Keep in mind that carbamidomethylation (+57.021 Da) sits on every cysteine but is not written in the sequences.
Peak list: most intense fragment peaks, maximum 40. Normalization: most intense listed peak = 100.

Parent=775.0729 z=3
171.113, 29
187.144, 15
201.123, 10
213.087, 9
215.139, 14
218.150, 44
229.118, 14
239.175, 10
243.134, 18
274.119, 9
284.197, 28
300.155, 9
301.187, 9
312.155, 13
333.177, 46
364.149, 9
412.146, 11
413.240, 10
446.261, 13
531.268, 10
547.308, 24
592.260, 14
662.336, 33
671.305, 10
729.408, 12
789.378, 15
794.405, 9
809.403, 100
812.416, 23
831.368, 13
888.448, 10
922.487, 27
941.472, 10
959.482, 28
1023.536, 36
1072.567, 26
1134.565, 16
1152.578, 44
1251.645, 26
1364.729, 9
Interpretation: GLLEGGADVFLVETIFDTLN(deam)AK [99%]
Modified residues: deamidation on N20; Calculated mass: 2322.1995 Da; Mass error: -1.1 ppm; Cleavages seen: 15 of 21; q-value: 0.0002; Neutral mass: 2322.197 Da
Explained peaks: [(171.113, "b2"), (187.144, "int TI-CO"), (201.123, "y2-NH3"), (215.139, "int TI"), (218.150, "y2"), (229.118, "int VE"), (243.134, "int LE"), (284.197, "b3"), (300.155, "int LEG"), (333.177, "y3"), (364.149, "int FDT"), (413.240, "b4"), (446.261, "y4"), (547.308, "y5"), (662.336, "y6"), (794.405, "b9-H2O"), (809.403, "y7"), (812.416, "b9"), (922.487, "y8"), (941.472, "b10-H2O"), (959.482, "b10"), (1023.536, "y9"), (1072.567, "b11"), (1134.565, "y10-H2O"), (1152.578, "y10"), (1251.645, "y11"), (1364.729, "y12")]

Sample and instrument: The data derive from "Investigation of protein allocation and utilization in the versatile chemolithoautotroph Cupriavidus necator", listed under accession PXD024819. Source species: Cupriavidus necator H16. enzyme=trypsin. Instrument: Q Exactive HF; fragmentation: HCD.